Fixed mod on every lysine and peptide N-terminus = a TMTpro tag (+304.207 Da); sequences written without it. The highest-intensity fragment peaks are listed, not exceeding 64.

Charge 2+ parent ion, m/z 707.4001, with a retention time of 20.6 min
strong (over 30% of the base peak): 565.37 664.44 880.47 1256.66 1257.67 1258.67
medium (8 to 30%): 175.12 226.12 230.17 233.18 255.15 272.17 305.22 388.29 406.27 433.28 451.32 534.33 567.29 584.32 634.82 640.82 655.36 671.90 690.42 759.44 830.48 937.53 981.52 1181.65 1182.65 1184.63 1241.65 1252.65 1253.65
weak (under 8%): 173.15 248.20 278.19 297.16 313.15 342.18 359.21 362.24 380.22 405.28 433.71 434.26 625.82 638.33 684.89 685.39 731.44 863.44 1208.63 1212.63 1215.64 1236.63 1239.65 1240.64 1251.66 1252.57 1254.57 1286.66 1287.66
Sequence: QTPQAPQSPR
Posterior probability: 0.99
Also possible: -
Theoretical neutral mass: 1412.7697 Da
Precursor mass error: +11.3 ppm
Share of listed intensity explained: 27%
Bond coverage: 7 of 9
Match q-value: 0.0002
Protein: Nucleoprotein TPR (Tpr, F6ZDS4)
Stretches of unproven order: P3-Q4, P6-Q7
Ions assigned: y1 = 175.12, y2-NH3 = 255.15, y2 = 272.17, internal PQA = 297.16, whole tag = 305.22, internal PQS = 313.15, y3-NH3 = 342.18, y3 = 359.21, a1 = 405.28, b1 = 433.28, b2 = 534.33, y5-NH3 = 567.29, y5 = 584.32, y6-NH3 = 638.33, y6 = 655.36, a4 = 731.44, b4 = 759.44, b5 = 830.48, y8-NH3 = 863.44, y8 = 880.47, y9 = 981.52

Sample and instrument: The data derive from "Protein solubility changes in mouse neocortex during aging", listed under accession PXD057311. The sample was prepared from Mus musculus. The sample: run type: fraction series; material: neocortex; fraction: basic pH fraction 42. Proteins were subjected to digestion with trypsin. MS2 spectra: HCD, acquired on Orbitrap Exploris 480.